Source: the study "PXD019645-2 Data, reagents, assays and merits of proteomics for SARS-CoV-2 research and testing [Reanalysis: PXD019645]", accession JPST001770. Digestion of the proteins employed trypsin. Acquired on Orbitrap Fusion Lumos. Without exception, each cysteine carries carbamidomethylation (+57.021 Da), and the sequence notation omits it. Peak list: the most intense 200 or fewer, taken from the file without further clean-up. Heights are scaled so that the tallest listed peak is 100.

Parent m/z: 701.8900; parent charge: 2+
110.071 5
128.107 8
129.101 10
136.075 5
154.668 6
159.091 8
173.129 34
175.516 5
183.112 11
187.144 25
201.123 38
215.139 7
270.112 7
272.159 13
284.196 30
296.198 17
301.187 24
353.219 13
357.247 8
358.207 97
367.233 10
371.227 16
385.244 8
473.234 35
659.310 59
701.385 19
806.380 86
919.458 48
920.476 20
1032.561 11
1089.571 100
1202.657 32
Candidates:
- VTIGLLFWDGPGK 0.99
Elemental formula: C68H103N15O17; Monoisotopic mass: 1401.7656 Da; Mass error: -0.1 ppm; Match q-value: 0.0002
Fragment annotation: [(129.101, "y1-H2O"), (159.091, "immonium W"), (173.129, "a2"), (183.112, "b2-H2O"), (187.144, "TI-CO internal"), (201.123, "b2"), (215.139, "TI internal"), (272.159, "TIG internal"), (284.196, "IGL internal"), (296.198, "b3-H2O"), (301.187, "y3"), (353.219, "b4-H2O"), (358.207, "y4"), (371.227, "b4"), (385.244, "TIGL internal"), (473.234, "y5"), (659.310, "y6"), (806.380, "y7"), (919.458, "y8"), (1032.561, "y9"), (1089.571, "y10"), (1202.657, "y11")]